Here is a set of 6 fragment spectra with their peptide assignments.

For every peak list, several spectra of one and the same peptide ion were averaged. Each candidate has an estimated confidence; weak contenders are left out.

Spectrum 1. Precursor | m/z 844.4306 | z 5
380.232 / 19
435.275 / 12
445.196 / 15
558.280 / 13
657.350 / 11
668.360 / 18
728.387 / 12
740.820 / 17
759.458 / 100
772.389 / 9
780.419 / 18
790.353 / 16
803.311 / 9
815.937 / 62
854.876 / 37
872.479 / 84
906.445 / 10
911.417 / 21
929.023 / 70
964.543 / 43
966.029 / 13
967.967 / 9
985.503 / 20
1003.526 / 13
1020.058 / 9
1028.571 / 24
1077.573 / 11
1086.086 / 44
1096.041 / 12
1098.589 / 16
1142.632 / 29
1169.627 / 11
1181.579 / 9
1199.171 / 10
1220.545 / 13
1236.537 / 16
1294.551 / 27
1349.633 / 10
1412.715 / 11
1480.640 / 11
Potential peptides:
* AADTEDEAKFSEWVELLLDQALLAERGTLEDPNLFIR (good, 90%)
Peaks accounted for: 380.232 y6^2+, 435.275 y3, 740.820 b13^2+, 759.458 y6, 780.419 y13^2+, 790.353 b14^2+, 803.311 b8, 815.937 y14^2+, 854.876 b15^2+, 872.479 y15^2+, 911.417 b16^2+, 929.023 y16^2+, 964.543 y17^2+, 967.967 b17^2+, 1003.526 y8, 1020.058 y18-NH3^2+, 1028.571 y18^2+, 1077.573 y19-NH3^2+, 1086.086 y19^2+, 1142.632 y20^2+, 1199.171 y21^2+, 1294.551 b12, 1480.640 b13

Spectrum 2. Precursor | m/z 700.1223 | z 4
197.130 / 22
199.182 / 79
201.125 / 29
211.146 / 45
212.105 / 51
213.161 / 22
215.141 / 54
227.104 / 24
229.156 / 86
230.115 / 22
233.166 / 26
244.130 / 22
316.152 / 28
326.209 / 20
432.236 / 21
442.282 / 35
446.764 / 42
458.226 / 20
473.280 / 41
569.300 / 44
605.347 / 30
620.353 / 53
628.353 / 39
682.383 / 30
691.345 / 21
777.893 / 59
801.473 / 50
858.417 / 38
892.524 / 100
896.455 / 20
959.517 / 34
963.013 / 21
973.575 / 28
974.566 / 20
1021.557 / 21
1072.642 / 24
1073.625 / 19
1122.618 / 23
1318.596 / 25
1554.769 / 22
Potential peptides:
* AASDLIFLGVKQPN[+0.9840]GYTEPLLHAWR (good, 90%)
Peaks accounted for: 212.105 b3-H2O, 230.115 b3, 316.152 int SDL, 432.236 y3, 446.764 y7^2+, 458.226 b5, 569.300 y4, 682.383 y5, 777.893 y13^2+, 892.524 y7, 1021.557 y8, 1122.618 y9, 1554.769 y13

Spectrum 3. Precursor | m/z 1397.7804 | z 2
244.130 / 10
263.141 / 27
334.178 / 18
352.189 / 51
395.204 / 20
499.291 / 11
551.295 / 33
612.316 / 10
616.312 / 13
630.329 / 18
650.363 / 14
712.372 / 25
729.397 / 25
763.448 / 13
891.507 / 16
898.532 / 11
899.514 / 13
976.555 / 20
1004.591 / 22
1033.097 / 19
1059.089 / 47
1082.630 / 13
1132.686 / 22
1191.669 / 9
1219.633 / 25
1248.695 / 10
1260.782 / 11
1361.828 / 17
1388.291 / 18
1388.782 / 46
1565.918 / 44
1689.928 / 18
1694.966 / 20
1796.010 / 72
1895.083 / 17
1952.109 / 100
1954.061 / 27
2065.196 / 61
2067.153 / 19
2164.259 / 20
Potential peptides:
* ALLN[+0.9840]SMVIGVTEGFTKKLQLVGVGYR (firm, 99%)
Peaks accounted for: 395.204 y3, 551.295 y5, 650.363 y6, 712.372 b7-H2O, 763.448 y7, 891.507 y8, 976.555 y18^2+, 1004.591 y9, 1033.097 y19^2+, 1082.630 y20^2+, 1132.686 y10, 1191.669 y22^2+, 1260.782 y11, 1361.828 y12, 1388.782 prec-H2O^2+, 1565.918 y14, 1694.966 y15, 1796.010 y16, 1895.083 y17, 1952.109 y18, 2065.196 y19, 2164.259 y20

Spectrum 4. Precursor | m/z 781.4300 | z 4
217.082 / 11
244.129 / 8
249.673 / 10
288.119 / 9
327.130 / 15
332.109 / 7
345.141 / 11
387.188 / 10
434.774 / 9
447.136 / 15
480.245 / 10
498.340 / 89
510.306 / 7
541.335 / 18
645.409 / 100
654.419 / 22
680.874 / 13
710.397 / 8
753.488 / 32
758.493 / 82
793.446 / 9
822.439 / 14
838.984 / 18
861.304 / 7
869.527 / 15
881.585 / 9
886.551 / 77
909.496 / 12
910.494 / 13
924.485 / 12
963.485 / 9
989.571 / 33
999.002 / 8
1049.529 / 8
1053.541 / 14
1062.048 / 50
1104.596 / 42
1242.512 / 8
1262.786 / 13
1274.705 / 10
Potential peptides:
* ALDKLIVKPN[+0.9840]AVN[+0.9840]GELSEDDIQLFPLLR (good, 90%)
Peaks accounted for: 217.082 int SE, 244.129 int DK, 249.673 y4^2+, 332.109 int SED, 387.188 int GELS, 447.136 int SEDD, 498.340 y4, 541.335 b5, 645.409 y5, 654.419 b6, 753.488 b7, 758.493 y6, 869.527 y7-NH3, 881.585 b8, 886.551 y7, 1053.541 b20-H2O^2+

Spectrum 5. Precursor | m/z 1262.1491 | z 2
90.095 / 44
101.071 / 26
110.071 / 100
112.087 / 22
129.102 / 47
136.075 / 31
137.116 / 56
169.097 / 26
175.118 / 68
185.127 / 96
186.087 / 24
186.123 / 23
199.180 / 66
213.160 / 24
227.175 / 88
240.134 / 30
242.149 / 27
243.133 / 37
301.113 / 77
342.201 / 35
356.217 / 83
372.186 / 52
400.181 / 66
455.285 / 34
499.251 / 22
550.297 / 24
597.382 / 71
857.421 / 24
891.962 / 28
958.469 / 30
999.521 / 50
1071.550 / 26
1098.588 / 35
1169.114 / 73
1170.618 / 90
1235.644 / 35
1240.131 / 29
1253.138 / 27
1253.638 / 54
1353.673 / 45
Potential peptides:
* ADNVVLENGGRLDVLTGHTATNTR (good, 90%)
Peaks accounted for: 110.071 immonium H, 112.087 immonium R-NH3, 175.118 y1, 213.160 int VL, 243.133 int LE, 301.113 b3, 342.201 int VLE, 372.186 a4, 400.181 b4, 499.251 b5, 857.421 y8, 891.962 y17^2+, 958.469 y9, 1071.550 y10, 1169.114 y22^2+, 1170.618 y11, 1253.138 prec-H2O^2+, 1253.638 prec-NH3^2+, 1353.673 b13

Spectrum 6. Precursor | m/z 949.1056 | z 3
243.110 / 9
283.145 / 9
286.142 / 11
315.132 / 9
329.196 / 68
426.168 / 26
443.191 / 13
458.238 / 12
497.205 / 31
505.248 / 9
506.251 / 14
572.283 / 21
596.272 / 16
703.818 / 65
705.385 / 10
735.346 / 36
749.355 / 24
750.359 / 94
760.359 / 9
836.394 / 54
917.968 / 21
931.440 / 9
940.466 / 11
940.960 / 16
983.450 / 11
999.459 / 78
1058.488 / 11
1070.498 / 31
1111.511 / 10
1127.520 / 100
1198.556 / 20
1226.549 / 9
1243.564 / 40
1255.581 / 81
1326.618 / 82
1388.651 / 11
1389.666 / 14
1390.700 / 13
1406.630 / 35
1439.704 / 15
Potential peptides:
* AGN[+0.9840]AQTTGDLAGANYIAGAGAYTYNEPGR (firm, 98%)
Peaks accounted for: 243.110 int GAN, 286.142 int GDL, 315.132 b4, 329.196 y3, 426.168 b5-NH3, 443.191 b5, 458.238 y4, 572.283 y5, 735.346 y6, 836.394 y7, 983.450 b11-H2O, 999.459 y8, 1058.488 b12, 1070.498 y9, 1111.511 b13-H2O, 1127.520 y10, 1198.556 y11, 1243.564 b14, 1255.581 y12, 1326.618 y13, 1406.630 b15, 1439.704 y14

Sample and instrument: The sample was taken from Escherichia coli. Spectra were acquired by HCD fragmentation.